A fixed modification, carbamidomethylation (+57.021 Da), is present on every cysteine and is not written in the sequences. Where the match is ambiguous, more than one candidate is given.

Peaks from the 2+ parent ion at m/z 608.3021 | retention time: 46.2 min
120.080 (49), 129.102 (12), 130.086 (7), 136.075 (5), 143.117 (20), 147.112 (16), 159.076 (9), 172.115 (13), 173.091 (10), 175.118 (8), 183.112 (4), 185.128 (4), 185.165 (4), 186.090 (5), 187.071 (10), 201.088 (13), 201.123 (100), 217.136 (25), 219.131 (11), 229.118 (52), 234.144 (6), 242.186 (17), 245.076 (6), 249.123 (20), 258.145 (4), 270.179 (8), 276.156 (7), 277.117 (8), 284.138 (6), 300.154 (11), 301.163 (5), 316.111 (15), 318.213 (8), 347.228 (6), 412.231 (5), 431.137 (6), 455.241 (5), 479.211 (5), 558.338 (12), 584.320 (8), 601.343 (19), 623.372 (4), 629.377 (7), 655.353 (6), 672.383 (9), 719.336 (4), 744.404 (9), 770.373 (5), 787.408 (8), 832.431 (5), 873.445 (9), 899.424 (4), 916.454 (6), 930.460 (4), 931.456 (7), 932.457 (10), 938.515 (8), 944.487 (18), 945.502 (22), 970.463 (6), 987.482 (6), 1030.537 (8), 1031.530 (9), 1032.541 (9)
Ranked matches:
1. DLAEDAPWK(carb)K (0.90)
Theoretical neutral mass: 1214.5932 Da | Error: -2.9 ppm | Explained intensity: 40% | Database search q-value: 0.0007
What each peak is: 147.112 is y1; 318.213 is y2; 601.343 is y4; 672.383 is y5; 787.408 is y6; 916.454 is y7; 987.482 is y8; 229.118 is b2; 300.154 is b3; 129.102 is y1-H2O; 130.086 is y1-NH3; 584.320 is y4-NH3; 655.353 is y5-NH3; 770.373 is y6-NH3; 899.424 is y7-NH3; 970.463 is y8-NH3; 201.123 is a2; 316.111 is AED internal; 455.241 is PWK(carb) internal

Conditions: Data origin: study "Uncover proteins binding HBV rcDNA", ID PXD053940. Organism(s): Homo sapiens. Conditions of this sample: strain: HepG2-NTCP-K7; material: cell extract; time: 5 min; extract: streptavidin bead pull-down, urea elution. Digested with trypsin. Mass spectrometer: Orbitrap Exploris 480. Fragmentation method: HCD.